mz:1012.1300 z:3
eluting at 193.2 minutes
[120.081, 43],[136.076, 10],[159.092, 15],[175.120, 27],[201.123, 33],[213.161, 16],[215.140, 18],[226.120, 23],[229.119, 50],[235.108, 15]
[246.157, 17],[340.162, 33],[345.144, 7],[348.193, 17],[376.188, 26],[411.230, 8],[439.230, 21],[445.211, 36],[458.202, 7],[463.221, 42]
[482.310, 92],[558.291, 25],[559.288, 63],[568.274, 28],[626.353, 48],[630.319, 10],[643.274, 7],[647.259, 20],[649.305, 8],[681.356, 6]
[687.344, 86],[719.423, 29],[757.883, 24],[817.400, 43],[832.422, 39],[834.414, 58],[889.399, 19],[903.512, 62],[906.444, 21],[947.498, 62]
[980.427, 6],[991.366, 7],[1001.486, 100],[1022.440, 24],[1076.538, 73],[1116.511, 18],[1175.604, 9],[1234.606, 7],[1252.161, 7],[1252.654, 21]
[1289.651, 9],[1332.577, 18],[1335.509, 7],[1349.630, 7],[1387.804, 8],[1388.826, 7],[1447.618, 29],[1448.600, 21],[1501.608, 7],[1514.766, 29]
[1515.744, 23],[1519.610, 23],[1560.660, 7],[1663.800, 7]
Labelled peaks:
| m/z | ion |
|---|---|
| 175.120 | y1 |
| 246.157 | y2 |
| 559.288 | y5 |
| 630.319 | y6 |
| 687.344 | y7 |
| 834.414 | y8 |
| 947.498 | y9 |
| 1076.538 | y10 |
| 1175.604 | y11 |
| 1289.651 | y12 |
| 1514.766 | y14 |
| 757.883 | y14 2+ |
| 991.366 | b9 |
| 1335.509 | b12 |
| 1448.600 | b13 |
| 445.211 | y4-NH3 |
| 1501.608 | b14-H2O |
| 226.120 | int GAP |
| 340.162 | int PQN |
| 439.230 | int PQNV |
| 568.274 | int PQNVE |
| 681.356 | int PQNVEL |
| 120.081 | F immonium |
| 159.092 | W immonium |
Best hit: GC(+57.02)GVGQMDWTQDLAPQNVELFGAPSEAR selected as M+1 - 0.55 / GC(+57.02)GVGQMDWTQDLAPQ(+0.98)NVELFGAPSEAR - 0.20
A deamidated peptide is hard to tell from a heavier isotope of the unmodified one.
Observed mass: 3033.368 Da (M+1 peak)

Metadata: Material from Homo sapiens was analysed. The digestion used trypsin. How were the ions fragmented? By HCD.